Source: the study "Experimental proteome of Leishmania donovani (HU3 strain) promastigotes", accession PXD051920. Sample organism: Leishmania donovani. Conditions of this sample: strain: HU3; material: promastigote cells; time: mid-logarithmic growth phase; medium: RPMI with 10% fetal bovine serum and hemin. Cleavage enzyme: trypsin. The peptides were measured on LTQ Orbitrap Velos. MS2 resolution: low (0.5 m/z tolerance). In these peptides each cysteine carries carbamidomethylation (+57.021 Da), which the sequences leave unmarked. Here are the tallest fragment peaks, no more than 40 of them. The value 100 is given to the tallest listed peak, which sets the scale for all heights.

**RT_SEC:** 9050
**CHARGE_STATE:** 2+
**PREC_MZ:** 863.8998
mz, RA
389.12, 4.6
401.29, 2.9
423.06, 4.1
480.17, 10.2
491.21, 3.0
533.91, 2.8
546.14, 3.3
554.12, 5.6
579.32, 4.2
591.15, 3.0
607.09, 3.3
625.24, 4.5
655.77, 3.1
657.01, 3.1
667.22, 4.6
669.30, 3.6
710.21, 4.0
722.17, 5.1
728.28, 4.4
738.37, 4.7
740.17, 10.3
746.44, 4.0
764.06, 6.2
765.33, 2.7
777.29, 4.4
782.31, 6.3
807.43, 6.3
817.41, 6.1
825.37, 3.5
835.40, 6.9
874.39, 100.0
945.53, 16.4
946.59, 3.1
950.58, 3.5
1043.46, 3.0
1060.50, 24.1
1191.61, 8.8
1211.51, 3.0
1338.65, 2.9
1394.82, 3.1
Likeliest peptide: IDCFMDAPPTVFGEK [high]
Formula: C77H115N17O24S2
Calculated monoisotopic mass: 1725.7742 Da
Precursor error: +6.3 ppm
Explained intensity: 68%
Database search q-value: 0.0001
Protein: Nucleolar protein 56 (CGC20_36000, A0A3S5H6F4)
Protein positions: 393-407
Neutral mass: 1725.785 Da
Fragment matches: [(389.12, "b(3)"), (480.17, "y(4)"), (579.32, "y(5)"), (667.22, "b(5)"), (777.29, "y(7)"), (782.31, "b(6)"), (807.43, "y(14)^2"), (825.37, "a(7)"), (835.40, "b(7)-H2O"), (874.39, "y(8)"), (945.53, "y(9)"), (946.59, "y(9) isotope"), (1043.46, "y(10)-NH3"), (1060.50, "y(10)"), (1191.61, "y(11)"), (1338.65, "y(12)")]